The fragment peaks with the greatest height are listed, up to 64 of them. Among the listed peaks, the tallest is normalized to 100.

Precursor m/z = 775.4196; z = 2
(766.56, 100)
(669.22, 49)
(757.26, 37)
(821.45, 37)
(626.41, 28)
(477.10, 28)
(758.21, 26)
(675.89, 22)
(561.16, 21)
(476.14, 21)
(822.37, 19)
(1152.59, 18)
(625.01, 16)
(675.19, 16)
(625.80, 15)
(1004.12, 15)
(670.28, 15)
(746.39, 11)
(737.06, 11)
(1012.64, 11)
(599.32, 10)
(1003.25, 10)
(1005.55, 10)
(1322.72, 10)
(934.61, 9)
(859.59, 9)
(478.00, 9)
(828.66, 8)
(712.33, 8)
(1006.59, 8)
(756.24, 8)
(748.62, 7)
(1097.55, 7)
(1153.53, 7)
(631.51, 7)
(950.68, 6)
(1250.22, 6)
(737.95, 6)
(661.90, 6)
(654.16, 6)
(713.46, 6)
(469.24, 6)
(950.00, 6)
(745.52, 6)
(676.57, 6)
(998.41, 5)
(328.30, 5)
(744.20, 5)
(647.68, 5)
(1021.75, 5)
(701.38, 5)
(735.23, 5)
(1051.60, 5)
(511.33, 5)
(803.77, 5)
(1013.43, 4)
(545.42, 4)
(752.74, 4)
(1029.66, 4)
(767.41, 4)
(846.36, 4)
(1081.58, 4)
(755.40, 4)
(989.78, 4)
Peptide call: QVAVM[Oxidation]AIFLGEDLK
Certainty: 0.99
Next best: n/a
Modifications: oxidation on M5; Intensity explained: 37%; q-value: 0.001; Residues the ladder does not order: Q1-V2, F8-L9, G10-K14
Assignments: 561.16 = y5 | 821.45 = y7 | 934.61 = y8 | 1005.55 = y9 | 1152.59 = y10 | 626.41 = y11^2+ | 1322.72 = y12 | 661.90 = y12^2+ | 545.42 = b5 | 599.32 = b6-17 | 712.33 = b7-17 | 1029.66 = b10-17 | 701.38 = a7 | 766.56 = prec-18^2+ | 822.37 = y7 13C | 1153.53 = y10 13C

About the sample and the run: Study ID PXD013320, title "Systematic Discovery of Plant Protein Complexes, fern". The specimen is from Ceratopteris richardii. Enzyme used for proteolysis: trypsin. What were the spectra measured on? Orbitrap Fusion. Fragments were measured at unit resolution, so match them within 0.5 m/z.